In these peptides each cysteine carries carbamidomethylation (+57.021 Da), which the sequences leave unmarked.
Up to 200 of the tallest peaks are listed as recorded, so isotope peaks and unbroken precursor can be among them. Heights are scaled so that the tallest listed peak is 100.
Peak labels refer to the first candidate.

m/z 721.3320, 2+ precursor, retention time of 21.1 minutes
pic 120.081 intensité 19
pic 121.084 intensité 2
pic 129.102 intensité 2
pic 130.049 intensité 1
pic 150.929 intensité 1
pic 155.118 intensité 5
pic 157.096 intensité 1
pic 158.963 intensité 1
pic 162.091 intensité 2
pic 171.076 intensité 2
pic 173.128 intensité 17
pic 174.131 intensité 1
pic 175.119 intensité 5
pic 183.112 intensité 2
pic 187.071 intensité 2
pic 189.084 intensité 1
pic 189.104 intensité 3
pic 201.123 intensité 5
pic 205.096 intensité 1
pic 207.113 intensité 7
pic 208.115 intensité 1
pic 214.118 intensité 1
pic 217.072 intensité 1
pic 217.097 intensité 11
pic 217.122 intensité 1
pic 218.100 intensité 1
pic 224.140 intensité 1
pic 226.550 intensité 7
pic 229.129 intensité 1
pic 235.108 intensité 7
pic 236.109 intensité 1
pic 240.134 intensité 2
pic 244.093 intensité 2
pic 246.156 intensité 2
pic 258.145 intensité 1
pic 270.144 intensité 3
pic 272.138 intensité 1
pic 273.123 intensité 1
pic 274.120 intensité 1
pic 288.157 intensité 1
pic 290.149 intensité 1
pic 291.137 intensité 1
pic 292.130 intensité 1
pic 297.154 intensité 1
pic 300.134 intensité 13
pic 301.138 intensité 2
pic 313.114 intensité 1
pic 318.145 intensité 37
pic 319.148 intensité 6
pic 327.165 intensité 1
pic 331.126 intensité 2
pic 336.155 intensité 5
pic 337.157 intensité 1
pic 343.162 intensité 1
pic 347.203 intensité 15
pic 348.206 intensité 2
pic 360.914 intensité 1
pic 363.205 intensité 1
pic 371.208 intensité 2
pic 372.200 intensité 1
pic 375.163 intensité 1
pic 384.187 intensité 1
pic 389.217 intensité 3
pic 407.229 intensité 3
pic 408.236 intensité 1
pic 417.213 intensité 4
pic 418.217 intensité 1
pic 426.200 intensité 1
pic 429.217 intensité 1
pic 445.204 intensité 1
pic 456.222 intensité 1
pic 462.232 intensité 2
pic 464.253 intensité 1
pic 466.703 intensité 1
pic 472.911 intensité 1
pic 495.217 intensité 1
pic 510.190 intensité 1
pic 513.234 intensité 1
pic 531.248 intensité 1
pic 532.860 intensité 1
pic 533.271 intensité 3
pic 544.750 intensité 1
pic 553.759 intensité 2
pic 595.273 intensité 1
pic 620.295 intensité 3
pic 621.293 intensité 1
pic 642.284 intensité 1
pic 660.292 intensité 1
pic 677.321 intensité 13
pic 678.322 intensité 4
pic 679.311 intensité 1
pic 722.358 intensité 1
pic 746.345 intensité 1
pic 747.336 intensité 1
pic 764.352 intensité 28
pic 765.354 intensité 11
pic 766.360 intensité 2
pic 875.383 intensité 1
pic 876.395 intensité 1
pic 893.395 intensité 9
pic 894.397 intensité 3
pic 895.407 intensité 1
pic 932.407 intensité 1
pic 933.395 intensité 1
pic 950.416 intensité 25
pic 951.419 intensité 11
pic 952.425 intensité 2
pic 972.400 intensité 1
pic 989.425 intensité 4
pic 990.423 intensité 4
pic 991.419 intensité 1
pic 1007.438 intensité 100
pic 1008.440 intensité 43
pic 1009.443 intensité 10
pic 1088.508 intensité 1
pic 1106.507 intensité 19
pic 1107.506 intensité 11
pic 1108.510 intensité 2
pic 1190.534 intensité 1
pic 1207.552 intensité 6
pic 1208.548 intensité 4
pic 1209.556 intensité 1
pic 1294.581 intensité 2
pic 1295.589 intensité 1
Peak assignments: y1 +R 175.119, y2 +A 246.156, y3 +T 347.203, y4 +D 462.232, y5 +A 533.271, y6 +S 620.295, y7 +G 677.321, y8 +S 764.352, y9 +E 893.395, y10 +G 950.416, y11 +G 1007.438, y12 +V 1106.507, y12++ 553.759, y13 +T 1207.552, y14 +S 1294.581, b2 +FS 235.108, b3 +T 336.155, y2-NH3 229.129, y4-NH3 445.204, y8-H2O 746.345, y9-H2O 875.383, y10-H2O 932.407, y10-NH3 933.395, y10-H2O++ 466.703, y11-H2O 989.425, y11-H2O++ 495.217, y12-H2O++ 544.750, y13-NH3 1190.534, y13-H2O++ 595.273, b2-H2O 217.097, b3-H2O 318.145, b4-H2O 417.213, b7-H2O 660.292, b8-H2O 747.336, a2 207.113, internal VG-CO 129.102, internal VG 157.096, internal TV-CO 173.128, internal TV-H2O 183.112, internal GE 187.071, internal TV 201.123, internal VGG 214.118, internal TVG-H2O 240.134, internal GGE 244.093, internal TVG 258.145, internal STV-H2O 270.144, internal STV 288.157, internal GGES 331.126, internal VGGE 343.162, immonium F 120.081, immonium F iso1 121.084, internal TV-CO iso1 174.131, a2 iso1 208.115, b2-H2O iso1 218.100, b2 iso1 236.109, b3-H2O iso1 319.148, b3 iso1 337.157, y3 iso1 348.206, b4-H2O iso1 418.217, y6 iso1 621.293, y7 iso1 678.322, y8 iso1 765.354, y8 iso2 766.360, y9 iso1 894.397, y9 iso2 895.407, y10 iso1 951.419, y10 iso2 952.425, y11-H2O iso1 990.423, y11-H2O iso2 991.419, y11 iso1 1008.440, y11 iso2 1009.443, y12 iso1 1107.506, y12 iso2 1108.510, y13 iso1 1208.548, y13 iso2 1209.556, y14 iso1 1295.589
Possible identities:
1. FSTVGGESGSADTAR: confident
Molecular formula: C58H92N18O25 | Matched intensity: 87% | Measured neutral mass: 1440.649 Da | Order taken from the database: none

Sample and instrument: organism=Fomitopsis pinicola. enzyme=trypsin. MS/MS acquired on Orbitrap Exploris 480.